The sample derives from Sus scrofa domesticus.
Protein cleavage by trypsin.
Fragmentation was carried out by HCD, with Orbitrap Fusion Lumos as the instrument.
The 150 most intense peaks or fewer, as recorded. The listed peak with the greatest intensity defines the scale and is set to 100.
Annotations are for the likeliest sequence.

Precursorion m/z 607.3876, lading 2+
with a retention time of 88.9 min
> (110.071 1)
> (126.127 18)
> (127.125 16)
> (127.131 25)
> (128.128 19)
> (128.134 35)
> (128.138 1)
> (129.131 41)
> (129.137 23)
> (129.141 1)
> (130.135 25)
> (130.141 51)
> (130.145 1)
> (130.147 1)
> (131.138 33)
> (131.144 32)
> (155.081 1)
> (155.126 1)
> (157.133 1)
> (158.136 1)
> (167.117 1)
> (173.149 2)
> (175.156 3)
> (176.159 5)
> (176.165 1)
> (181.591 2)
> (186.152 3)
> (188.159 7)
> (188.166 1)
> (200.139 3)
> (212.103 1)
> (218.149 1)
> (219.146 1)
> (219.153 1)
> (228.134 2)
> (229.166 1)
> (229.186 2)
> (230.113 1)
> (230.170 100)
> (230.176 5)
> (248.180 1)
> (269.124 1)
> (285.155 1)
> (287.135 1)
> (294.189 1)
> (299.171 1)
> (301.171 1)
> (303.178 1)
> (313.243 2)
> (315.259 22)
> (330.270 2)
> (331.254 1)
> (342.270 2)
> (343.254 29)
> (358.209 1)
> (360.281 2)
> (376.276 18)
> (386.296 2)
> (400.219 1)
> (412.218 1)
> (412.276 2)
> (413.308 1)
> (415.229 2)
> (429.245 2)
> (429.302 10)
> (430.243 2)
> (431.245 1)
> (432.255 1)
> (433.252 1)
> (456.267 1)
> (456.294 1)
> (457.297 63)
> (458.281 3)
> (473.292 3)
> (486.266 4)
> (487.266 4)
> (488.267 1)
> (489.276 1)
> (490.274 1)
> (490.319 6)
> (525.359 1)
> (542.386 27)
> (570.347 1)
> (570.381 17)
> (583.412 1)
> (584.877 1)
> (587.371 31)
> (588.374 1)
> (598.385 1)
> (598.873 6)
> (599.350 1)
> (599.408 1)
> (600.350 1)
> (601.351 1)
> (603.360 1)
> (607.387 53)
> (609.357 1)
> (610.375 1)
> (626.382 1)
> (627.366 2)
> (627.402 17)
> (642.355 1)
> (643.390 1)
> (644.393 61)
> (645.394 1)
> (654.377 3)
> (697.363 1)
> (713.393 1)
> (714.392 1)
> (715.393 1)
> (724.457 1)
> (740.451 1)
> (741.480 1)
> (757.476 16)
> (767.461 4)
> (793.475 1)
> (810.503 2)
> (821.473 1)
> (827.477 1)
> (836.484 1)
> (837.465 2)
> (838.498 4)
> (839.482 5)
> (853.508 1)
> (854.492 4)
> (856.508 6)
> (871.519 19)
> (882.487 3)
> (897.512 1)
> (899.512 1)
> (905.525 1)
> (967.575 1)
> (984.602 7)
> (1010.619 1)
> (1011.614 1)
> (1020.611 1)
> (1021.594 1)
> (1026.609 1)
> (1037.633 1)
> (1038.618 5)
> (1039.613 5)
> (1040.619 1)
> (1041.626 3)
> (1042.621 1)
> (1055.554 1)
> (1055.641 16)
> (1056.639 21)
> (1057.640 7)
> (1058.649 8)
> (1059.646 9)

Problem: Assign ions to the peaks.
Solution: 376.276: y1, 490.319: y2, 587.371: y3, 644.393: y4, 757.476: y5, 871.519: y6, 343.254: b1, 457.297: b2, 570.381: b3, 627.402: b4, 724.457: b5, 838.498: b6, 473.292: y2-NH3, 570.347: y3-NH3, 626.382: y4-H2O, 627.366: y4-NH3, 740.451: y5-NH3, 854.492: y6-NH3, 610.375: b4-NH3, 821.473: b6-NH3, 315.259: a1, 429.302: a2, 542.386: a3, 599.408: a4, 810.503: a6, 598.385: precursor-H2O++, 598.873: precursor-NH3++, 607.387: precursor++, 155.081: int GP, 200.139: int NI-CO, 212.103: int PN, 228.134: int NI, 269.124: int GPN, 285.155: int NIG, 230.170: tag ion, 126.127: reporter, 127.125: reporter, 127.131: reporter, 128.128: reporter, 128.134: reporter, 128.138: reporter, 129.131: reporter, 129.137: reporter, 129.141: reporter, 130.135: reporter, 130.141: reporter, 130.145: reporter, 130.147: reporter, 131.138: reporter, 131.144: reporter, 588.374: y3 iso1, 645.394: y4 iso1

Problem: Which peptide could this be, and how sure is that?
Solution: [TMT6plex]-LNIGPNK[TMT6plex]
Probability: 0.99

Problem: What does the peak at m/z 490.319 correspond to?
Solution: The signal at m/z 490.319 is annotated y2: the last 2 residues (NK), charge 1+.

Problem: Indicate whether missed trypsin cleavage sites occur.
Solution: No missed cleavages.

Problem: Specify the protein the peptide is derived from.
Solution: Collagen alpha-3(VI) chain (COL6A3, A0A8D0XST9), residues 1465 to 1471 (shared; other genes: 96).

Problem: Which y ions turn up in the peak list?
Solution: y1, y2, y3, y4, y5 and y6.